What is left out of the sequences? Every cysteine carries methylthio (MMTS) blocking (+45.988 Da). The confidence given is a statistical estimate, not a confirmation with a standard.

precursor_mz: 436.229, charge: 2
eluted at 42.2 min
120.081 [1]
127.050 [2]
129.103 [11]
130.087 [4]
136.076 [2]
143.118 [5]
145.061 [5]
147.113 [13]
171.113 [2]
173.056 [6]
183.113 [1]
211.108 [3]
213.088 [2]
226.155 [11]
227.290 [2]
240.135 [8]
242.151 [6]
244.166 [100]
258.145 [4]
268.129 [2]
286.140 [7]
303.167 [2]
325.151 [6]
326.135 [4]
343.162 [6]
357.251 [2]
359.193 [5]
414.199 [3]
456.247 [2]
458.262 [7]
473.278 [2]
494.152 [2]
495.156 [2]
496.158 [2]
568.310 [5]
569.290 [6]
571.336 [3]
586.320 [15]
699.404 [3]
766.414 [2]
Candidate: DGLQVDPK
Estimated confidence: 0.99
Calculated mass: 870.4447 Da; Intensity explained: 83%; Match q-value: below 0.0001; Protein's organism: Arabidopsis thaliana; Measured neutral mass: 870.443 Da; Order taken from the database: D1-G2
Fragment assignments: {"y1": 147.113, "y2": 244.166, "y3": 359.193, "y4": 458.262, "y5": 586.320, "y6": 699.404, "b2": 173.056, "b3": 286.140, "b4": 414.199, "y1-H2O": 129.103, "y1-NH3": 130.087, "y2-H2O": 226.155, "y5-H2O": 568.310, "y5-NH3": 569.290, "b3-H2O": 268.129, "a2": 145.061, "a3": 258.145, "internal GL-CO": 143.118, "internal GL": 171.113, "internal DP": 213.088, "internal LQ": 242.151, "internal QVD": 343.162, "internal LQVD": 456.247}

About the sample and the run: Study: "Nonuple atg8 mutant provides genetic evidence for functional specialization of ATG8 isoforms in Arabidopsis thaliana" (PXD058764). Organism: Arabidopsis thaliana. The sample: strain: Col-0; material: seedlings, 7-day-old; extract: streptavidin pull-down of biotinylated proteins, on-bead trypsin digest. The proteins had been digested by trypsin. The measurements used Orbitrap Exploris 480 as the mass spectrometer and HCD for fragmentation.